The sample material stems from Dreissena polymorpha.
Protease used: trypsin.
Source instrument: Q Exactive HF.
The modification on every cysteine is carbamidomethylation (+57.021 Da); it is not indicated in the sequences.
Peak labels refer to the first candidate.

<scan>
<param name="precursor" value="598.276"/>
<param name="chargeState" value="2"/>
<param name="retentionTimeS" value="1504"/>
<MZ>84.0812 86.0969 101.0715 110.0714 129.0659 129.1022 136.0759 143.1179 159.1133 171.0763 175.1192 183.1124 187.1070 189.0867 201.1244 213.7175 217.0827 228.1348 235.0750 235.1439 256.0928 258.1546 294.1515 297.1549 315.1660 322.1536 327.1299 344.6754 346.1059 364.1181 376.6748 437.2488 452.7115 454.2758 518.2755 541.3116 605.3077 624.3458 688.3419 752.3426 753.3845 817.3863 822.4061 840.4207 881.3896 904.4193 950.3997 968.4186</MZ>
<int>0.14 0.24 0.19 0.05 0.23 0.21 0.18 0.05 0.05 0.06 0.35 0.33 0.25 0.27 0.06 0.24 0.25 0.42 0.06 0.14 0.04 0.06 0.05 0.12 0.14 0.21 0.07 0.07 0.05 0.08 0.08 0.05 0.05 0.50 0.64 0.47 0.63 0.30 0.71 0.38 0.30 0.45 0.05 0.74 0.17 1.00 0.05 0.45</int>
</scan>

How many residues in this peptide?
11 amino acid residues.

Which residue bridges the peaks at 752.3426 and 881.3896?
The gap is 129.0470, which matches glutamate (E), residue mass 129.0426.

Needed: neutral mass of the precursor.
Take the m/z, subtract 1.00728, multiply what remains by 2, and you get 1194.537 Da.

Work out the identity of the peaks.
mz,ion
175.1192,y1 +R
322.1536,y2 +M(ox)
518.2755,y4 +PV
605.3077,y5 +S
752.3426,y6 +M(ox)
376.6748,y6++
881.3896,y7 +E
968.4186,y8 +S
129.0659,b2 +GA
228.1348,b3 +V
315.1660,b4 +S
258.1546,y2-CH4SO
454.2758,y4-CH4SO
541.3116,y5-CH4SO
294.1515,y5-H2O++
688.3419,y6-CH4SO
344.6754,y6-CH4SO++
817.3863,y7-CH4SO
904.4193,y8-CH4SO
950.3997,y8-H2O
297.1549,b4-H2O
101.0715,a2
346.1059,int SEM(ox)-H2O
364.1181,int SEM(ox)

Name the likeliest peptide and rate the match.
#1 GAVSEM(ox)SPVM(ox)R: very strong